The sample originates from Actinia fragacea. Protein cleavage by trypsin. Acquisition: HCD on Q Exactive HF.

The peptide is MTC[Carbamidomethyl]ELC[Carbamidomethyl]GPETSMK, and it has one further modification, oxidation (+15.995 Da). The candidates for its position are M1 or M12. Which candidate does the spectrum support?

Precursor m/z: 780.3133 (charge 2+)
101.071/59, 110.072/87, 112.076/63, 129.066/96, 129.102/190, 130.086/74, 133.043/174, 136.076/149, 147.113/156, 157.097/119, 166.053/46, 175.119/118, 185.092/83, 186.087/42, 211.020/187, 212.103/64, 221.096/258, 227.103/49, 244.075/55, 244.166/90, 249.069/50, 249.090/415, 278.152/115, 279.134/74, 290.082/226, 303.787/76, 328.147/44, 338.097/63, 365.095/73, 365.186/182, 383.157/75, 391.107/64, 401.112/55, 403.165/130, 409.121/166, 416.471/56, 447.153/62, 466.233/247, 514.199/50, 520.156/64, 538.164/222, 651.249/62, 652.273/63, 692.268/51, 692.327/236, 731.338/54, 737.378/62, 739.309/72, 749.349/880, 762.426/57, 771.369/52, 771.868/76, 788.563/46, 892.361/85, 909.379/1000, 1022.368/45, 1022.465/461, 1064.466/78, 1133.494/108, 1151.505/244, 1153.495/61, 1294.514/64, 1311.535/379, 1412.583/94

M[Oxidation]TC[Carbamidomethyl]ELC[Carbamidomethyl]GPETSMK, with M1 as the site. Fits M1, not M12: y7 at 749.349, y8 at 909.379 and y9 at 1022.465.

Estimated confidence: 99%
Fragment matches:
ion	m/z
y1-18	129.10
y1-17	130.09
imm(C(cam))	133.04
y1	147.11
b2-64	185.09
a2	221.10
int. PE	227.10
b2	249.09
y2	278.15
int. C[Carbamidomethyl]E	290.08
int. PET	328.15
y3	365.19
b3-18	391.11
int. C[Carbamidomethyl]EL	403.17
b3	409.12
y4	466.23
b4-18	520.16
b4	538.16
b5	651.25
y6	692.33
y7-18	731.34
y7	749.35
y8-17	892.36
y8	909.38
y9	1022.47
y10-18	1133.49
y10	1151.51
y11-17	1294.51
y11	1311.54
y12	1412.58